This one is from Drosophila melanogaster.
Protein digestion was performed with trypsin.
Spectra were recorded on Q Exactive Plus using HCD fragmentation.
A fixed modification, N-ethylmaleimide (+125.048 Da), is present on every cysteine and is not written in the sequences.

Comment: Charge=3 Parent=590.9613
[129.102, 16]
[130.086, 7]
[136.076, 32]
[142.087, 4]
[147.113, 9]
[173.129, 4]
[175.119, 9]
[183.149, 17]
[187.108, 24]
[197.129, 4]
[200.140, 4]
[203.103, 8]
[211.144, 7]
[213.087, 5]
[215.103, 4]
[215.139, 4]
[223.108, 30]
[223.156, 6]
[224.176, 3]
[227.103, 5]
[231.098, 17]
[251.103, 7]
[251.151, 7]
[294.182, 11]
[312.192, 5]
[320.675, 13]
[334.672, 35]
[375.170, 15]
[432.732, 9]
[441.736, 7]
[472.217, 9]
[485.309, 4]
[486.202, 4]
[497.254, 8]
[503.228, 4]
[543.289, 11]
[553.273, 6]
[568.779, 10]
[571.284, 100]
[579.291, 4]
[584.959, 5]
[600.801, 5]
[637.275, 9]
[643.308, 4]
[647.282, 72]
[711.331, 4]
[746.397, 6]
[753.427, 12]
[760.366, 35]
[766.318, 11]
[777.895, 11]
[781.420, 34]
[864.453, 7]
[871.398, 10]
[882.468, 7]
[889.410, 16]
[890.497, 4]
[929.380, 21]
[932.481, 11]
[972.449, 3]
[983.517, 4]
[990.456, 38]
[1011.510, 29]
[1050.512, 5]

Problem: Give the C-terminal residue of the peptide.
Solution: Lysine, symbol K.

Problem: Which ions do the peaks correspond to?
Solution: 147.11 is y1 +K, 375.17 is y2 +C, 503.23 is y3 +Q, 647.28 is y5 +GS, 760.37 is y6 +I, 889.41 is y7 +E, 990.46 is y8 +T, 600.80 is y10 2+ +PI, 472.22 is b4, 571.28 is b5 +V, 334.67 is b6 2+ +P, 781.42 is b7 +I, 882.47 is b8 +T, 441.74 is b8 2+, 1011.51 is b9 +E, 129.10 is y1-H2O, 130.09 is y1-NH3, 486.20 is y3-NH3, 871.40 is y7-H2O, 972.45 is y8-H2O, 553.27 is b5-H2O, 864.45 is b8-H2O, 432.73 is b8-H2O 2+, 497.25 is b9-H2O 2+, 543.29 is a5, 753.43 is a7, 983.52 is a9, 584.96 is precursor-H2O 3+, 183.15 is int PI-CO, 197.13 is int VP, 203.10 is int TE-CO, 211.14 is int PI, 213.09 is int TE-H2O, 215.14 is int IT, 231.10 is int TE, 294.18 is int PIT-H2O, 312.19 is int PIT

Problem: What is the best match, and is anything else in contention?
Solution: ERDAVPITEIGSQCK
Chance of being right: 99%

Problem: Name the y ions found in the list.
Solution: y1, y2, y3, y5, y6, y7, y8 and y10.

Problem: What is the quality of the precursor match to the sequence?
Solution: A theoretical m/z of 590.9612 puts the error at +0.2 ppm.

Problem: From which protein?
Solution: Filamin-A (cher, Q9VEN1), residues 1713 to 1727; number of other genes with the same peptide: 2.